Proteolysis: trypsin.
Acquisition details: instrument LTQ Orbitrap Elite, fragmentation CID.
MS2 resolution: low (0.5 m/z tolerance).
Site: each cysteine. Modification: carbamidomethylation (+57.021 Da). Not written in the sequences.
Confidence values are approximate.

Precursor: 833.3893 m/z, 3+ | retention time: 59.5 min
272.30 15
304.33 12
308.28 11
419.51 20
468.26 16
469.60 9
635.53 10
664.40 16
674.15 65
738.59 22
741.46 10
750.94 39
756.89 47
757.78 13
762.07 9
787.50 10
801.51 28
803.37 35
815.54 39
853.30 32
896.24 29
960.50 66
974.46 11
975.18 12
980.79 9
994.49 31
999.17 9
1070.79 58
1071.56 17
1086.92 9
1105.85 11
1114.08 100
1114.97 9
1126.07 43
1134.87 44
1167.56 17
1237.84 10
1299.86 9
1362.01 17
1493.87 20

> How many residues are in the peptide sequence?
21 amino acid residues.

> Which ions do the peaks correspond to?
y2 +PR (272.30), y11++ (674.15), y13++ +EE (803.37), y15++ +DA (896.24), y16++ +E (960.50), y18++ +GY (1070.79), y19++ +Q (1134.87), y19+++ (756.89), b13 (1493.87), b17++ (975.18), b19++ +YD (1114.08), y12++ or b13-H2O++ (738.59)

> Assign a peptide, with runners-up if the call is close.
TEQGYEDAEEILDVKDLYDPR - confident